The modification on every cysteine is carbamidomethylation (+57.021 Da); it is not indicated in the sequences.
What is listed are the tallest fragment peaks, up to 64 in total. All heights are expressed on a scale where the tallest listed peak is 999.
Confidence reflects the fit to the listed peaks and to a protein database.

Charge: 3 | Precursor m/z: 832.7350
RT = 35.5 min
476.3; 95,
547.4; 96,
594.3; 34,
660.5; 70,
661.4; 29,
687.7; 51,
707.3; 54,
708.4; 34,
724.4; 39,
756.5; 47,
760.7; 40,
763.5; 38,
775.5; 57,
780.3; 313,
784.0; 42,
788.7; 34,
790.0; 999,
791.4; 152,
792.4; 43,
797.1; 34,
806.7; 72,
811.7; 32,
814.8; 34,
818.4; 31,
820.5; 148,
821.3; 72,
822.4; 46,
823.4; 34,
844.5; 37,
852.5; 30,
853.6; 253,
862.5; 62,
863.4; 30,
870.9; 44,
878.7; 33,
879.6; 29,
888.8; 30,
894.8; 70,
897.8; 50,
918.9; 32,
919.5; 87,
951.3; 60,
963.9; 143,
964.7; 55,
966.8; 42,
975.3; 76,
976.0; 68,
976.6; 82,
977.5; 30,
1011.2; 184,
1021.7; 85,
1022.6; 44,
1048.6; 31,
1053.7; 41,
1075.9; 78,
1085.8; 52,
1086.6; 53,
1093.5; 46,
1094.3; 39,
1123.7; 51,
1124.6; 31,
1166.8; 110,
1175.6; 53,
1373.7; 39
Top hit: ALSEGLNASQSDAEFNAMLAESIK, strong
Mods: none | Theoretical neutral mass: 2495.1850 Da | Intensity explained: 33% | Cleavages seen: 12 of 23
Peak labels: 853.6 = b_17++, 1011.2 = b_20++ or y_19-H2O++, 791.4 = y_7, 963.9 = y_18++, 1166.8 = b_23-H2O++, 547.4 = y_5, 476.3 = y_4, 976.6 = y_9, 660.5 = y_6, 862.5 = y_8, 1175.6 = b_23++, 1123.7 = y_10, 756.5 = b_8, 792.4 = y_7 13C, 1373.7 = b_14, 763.5 = y_14++, 1124.6 = y_10 13C, 1048.6 = y_20++, 863.4 = y_8 13C, 977.5 = y_9 13C, 661.4 = y_6 13C

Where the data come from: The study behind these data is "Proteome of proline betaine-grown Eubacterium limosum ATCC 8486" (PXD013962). This sample is of Eubacterium limosum origin. Sample details: strain: ATCC 8486; material: cells; medium: defined medium with 50 mM proline betaine; treatment: growth substrate proline betaine. The digest was prepared with trypsin. The peptides were measured on Orbitrap Fusion. The fragment scans are low resolution (about ±0.5 m/z).